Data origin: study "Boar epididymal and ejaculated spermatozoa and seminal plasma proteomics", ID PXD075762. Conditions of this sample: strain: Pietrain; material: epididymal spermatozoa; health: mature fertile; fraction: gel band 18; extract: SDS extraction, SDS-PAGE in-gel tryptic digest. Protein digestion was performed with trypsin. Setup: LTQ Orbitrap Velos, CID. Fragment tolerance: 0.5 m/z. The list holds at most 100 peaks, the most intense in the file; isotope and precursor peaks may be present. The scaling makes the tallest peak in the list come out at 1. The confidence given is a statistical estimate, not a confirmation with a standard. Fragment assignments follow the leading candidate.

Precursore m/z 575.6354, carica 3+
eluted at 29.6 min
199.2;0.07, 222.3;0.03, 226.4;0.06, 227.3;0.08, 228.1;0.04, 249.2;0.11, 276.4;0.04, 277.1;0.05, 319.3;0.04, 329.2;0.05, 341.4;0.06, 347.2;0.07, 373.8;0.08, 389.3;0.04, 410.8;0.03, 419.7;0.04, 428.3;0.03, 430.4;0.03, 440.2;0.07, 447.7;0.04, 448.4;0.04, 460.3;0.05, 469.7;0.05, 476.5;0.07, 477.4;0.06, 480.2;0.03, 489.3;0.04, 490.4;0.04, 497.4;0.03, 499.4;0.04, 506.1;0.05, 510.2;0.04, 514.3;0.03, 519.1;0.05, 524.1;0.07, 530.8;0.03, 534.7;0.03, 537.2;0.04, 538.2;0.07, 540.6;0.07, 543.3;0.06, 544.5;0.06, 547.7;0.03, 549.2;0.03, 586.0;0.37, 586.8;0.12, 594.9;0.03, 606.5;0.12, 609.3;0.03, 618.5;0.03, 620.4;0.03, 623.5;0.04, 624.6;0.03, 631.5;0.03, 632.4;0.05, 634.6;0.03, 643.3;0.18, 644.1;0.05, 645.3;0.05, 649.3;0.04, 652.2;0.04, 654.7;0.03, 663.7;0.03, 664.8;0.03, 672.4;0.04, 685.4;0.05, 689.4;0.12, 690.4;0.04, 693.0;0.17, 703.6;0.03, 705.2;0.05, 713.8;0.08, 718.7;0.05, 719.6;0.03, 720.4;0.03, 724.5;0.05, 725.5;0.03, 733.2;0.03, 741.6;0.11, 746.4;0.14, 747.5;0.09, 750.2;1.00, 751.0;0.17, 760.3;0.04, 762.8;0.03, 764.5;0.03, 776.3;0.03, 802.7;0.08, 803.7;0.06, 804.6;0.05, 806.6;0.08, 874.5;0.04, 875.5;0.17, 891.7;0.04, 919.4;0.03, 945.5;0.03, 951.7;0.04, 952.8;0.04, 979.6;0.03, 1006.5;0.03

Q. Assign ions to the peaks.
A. 649.3 y6, 746.4 y7, 874.5 y8, 945.5 y9, 586.0 y11++, 643.3 y12++, 693.0 y13++, 750.2 y14++, 227.3 b2, 341.4 b3, 440.2 b4, 979.6 b9

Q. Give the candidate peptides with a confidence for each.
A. ILNVDPKAQPGDNSTR - 99%

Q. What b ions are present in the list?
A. b2, b3, b4 and b9.

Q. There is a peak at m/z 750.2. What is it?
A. The annotation at m/z 750.2 is y14++, which stands for the last 14 residues (NVDPKAQPGDNSTR), charge 2+.